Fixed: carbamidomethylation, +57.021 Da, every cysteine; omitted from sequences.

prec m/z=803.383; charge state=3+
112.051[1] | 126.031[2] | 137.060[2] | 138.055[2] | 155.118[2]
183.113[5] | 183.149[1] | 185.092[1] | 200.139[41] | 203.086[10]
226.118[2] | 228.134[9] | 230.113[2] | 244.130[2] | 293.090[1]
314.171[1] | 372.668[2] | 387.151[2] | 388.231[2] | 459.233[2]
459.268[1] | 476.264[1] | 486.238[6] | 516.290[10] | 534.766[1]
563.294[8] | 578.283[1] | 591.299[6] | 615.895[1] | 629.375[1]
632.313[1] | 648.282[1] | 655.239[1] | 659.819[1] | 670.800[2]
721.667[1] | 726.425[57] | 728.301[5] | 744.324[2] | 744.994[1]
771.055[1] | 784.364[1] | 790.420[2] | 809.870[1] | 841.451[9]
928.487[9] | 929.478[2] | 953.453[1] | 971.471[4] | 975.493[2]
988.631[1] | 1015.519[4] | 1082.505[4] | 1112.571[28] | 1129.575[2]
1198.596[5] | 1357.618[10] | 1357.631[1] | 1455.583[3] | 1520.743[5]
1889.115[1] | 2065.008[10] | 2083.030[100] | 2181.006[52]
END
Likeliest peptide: NLPQLHSPGGQS[Phospho]PSSDPLGANVR (0.99)
Mods: phosphorylation on S12
Chemical formula: C98H159N32O37P
Intensity explained: 79%
Bonds covered: 12 of 22
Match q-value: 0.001
Observed mass: 2407.127 Da
Annotated peaks: 185.092 = SP internal, 200.139 = a2, 226.118 = PQ internal, 228.134 = b2, 387.151 = PSSD internal, 388.231 = y3, 459.268 = y4, 476.264 = PQLH internal, 516.290 = y5, 563.294 = PQLHS internal, 591.299 = y12-H3PO4++, 629.375 = y6, 726.425 = y7, 790.420 = b7, 809.870 = y16++, 841.451 = y8, 928.487 = y9, 1015.519 = y10, 1082.505 = y21-NH3++, 1112.571 = y11, 1129.575 = b11, 1198.596 = b12-H3PO4, 1520.743 = y16-H3PO4, 2083.030 = y21-H3PO4, 2181.006 = y21

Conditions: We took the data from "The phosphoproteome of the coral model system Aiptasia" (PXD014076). The biological source of the sample is Exaiptasia diaphana. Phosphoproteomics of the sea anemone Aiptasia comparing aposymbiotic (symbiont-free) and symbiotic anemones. Experimental condition: material: whole anemones; extract: TiO2 phosphopeptide enrichment after high pH fractionation. Protease: trypsin. Fragment peaks have been charge-reduced to 1+ wherever their charge could be determined.